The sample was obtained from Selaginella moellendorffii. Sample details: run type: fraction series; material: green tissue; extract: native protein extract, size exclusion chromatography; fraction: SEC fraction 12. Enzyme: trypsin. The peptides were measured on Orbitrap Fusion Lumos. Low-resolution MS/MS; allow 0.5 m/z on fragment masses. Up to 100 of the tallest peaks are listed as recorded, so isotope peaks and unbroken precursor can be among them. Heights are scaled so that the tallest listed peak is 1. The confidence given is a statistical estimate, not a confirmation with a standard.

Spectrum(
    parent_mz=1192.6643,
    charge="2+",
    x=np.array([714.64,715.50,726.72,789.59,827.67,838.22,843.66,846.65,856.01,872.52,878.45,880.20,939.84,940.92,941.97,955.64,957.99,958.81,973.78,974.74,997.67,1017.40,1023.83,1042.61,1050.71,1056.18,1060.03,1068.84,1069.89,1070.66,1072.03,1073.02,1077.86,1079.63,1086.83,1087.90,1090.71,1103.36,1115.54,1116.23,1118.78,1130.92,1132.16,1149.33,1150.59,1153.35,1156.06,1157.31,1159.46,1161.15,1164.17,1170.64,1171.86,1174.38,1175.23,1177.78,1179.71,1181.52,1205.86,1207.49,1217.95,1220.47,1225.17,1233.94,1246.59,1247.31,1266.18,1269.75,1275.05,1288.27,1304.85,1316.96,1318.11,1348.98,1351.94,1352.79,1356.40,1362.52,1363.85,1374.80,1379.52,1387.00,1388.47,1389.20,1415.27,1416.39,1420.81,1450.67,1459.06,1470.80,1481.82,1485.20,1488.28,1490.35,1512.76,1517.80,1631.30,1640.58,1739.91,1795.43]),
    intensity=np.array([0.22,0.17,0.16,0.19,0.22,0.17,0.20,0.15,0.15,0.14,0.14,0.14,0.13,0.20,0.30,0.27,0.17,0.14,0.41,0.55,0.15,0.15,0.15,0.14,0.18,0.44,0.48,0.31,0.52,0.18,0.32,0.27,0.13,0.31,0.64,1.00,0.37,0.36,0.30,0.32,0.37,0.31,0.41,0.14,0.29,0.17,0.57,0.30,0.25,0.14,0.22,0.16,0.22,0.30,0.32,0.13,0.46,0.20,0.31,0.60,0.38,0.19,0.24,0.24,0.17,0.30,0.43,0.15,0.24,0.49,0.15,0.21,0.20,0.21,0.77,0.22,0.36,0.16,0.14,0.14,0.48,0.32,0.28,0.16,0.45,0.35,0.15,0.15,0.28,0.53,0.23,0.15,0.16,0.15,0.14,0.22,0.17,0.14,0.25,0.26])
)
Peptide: GLAAAASIAAVTAVVDTLAQNSTLR, probability 90%
PTMs: none; Bonds covered: 5 of 24; Measured neutral mass: 2383.314 Da; Residues the ladder does not order: L2-A3, A4-T12, A13-V15, D16-L18, A19-R25
Peak assignments: 789.59 -> y7; 878.45 -> b11-H2O; 997.67 -> b12; 1072.03 -> y22²⁺; 1118.78 -> y10; 1164.17 -> y24²⁺; 1363.85 -> b16-H2O